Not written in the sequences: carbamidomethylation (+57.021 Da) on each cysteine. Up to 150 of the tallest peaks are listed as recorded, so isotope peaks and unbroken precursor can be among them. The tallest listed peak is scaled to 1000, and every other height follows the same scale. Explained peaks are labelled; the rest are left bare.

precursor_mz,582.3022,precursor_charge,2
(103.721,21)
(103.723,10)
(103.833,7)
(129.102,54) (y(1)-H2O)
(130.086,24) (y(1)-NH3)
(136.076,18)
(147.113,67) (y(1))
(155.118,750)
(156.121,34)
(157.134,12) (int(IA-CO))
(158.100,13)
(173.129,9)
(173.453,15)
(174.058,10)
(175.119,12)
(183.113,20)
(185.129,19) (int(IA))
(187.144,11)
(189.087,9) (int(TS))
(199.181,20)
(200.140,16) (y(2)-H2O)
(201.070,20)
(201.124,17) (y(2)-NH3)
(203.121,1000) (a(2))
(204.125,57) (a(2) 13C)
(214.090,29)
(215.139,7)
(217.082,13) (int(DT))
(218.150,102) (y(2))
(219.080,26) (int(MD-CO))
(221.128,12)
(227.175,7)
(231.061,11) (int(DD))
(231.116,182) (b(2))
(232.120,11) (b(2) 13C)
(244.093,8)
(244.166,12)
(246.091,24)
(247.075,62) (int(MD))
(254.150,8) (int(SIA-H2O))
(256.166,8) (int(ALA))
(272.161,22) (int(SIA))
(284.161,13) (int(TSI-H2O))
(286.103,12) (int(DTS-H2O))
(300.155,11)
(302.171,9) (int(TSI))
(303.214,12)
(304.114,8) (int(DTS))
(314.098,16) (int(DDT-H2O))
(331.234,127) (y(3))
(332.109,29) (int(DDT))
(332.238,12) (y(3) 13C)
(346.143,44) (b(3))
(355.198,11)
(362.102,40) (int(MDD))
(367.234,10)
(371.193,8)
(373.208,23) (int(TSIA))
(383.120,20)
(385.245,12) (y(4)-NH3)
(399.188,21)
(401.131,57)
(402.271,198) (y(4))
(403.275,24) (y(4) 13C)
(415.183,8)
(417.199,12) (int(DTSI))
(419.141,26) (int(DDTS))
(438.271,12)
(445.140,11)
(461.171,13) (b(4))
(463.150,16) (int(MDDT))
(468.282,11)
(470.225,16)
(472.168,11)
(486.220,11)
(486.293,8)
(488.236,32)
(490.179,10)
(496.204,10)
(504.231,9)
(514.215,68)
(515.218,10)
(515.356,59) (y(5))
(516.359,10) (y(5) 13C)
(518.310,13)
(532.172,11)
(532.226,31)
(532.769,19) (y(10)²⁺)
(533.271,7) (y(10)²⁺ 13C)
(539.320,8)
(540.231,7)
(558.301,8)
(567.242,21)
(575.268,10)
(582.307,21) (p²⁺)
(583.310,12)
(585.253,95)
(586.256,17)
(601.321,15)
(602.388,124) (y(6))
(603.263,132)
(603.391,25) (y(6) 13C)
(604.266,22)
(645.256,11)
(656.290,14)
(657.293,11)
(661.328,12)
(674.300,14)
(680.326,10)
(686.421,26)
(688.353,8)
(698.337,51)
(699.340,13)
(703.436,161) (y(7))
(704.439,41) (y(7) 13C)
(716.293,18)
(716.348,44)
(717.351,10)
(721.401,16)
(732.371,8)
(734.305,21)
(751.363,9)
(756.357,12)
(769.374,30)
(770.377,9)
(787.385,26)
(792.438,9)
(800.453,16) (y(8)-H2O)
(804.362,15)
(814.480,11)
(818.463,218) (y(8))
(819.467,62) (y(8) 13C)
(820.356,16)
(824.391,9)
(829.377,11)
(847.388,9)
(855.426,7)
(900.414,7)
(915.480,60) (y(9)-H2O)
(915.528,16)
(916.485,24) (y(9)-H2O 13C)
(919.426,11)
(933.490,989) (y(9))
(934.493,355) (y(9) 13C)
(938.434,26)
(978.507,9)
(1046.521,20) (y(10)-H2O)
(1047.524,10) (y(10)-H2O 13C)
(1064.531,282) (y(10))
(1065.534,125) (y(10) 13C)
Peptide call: VMDDTSIALAK
Match probability: 0.99
Runners-up: n/a
Modified residues: none
Elemental formula: C49H86N12O18S
Share of listed intensity explained: 68%
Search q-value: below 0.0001
Observed mass: 1162.590 Da

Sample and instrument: Species in the dataset: Sulfurospirillum multivorans and Sulfurospirillum cavolei NBRC 109482. Recorded for this sample: material: cells; extract: crude extract, short SDS gel cleanup. Proteolysis: trypsin. Acquisition details: instrument Orbitrap Fusion, fragmentation HCD.